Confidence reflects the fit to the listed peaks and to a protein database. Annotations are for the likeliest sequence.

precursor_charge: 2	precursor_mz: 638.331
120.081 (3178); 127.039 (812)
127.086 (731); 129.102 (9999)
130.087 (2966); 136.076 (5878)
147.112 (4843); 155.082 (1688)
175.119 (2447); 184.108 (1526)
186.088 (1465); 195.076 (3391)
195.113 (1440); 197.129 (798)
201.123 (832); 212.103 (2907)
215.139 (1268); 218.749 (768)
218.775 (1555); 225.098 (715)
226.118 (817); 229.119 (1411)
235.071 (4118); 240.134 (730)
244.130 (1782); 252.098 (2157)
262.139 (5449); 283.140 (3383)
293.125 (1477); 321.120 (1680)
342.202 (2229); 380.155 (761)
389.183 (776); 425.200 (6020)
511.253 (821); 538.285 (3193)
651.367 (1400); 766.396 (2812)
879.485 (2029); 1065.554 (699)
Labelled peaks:
  147.112 y1 +K
  262.139 y2 +D
  425.200 y3 +Y
  538.285 y4 +I
  651.367 y5 +I
  766.396 y6 +D
  879.485 y7 +L
  212.103 b2 +NP
  129.102 y1-H2O
  130.087 y1-NH3
  244.130 y2-H2O
  195.076 b2-NH3
  252.098 b3-NH3
  380.155 b4-NH3
  184.108 a2
  127.086 internal-PG-CO
  155.082 internal-PG
  186.088 internal-GQ
  201.123 internal-LD-CO
  229.119 internal-LD
  283.140 internal-PGQ
  342.202 internal-LDI
  511.253 internal-PGQLD
  136.076 immonium Y
Ranking:
1. NPGQLDIIYDK (prob. 0.99)
PTMs: none
Elemental formula: C57H90N14O19
Share of listed intensity explained: 75%
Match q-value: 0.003

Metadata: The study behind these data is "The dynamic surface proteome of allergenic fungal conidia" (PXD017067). The study profiles surface-exposed and secreted proteins of allergenic fungal conidia by trypsin shaving, comparing the Aspergillus fumigatus surface proteome across growth temperatures and germination stages, and extends the comparison to Alternaria alternata, Penicillium rubens and Cladosporium herbarum. Recorded for this sample: organism: Aspergillus fumigatus; strain: CEA17; genotype: wild type. Proteins were cut into peptides with trypsin. For these measurements the instrument was Q Exactive and fragmentation was done by HCD.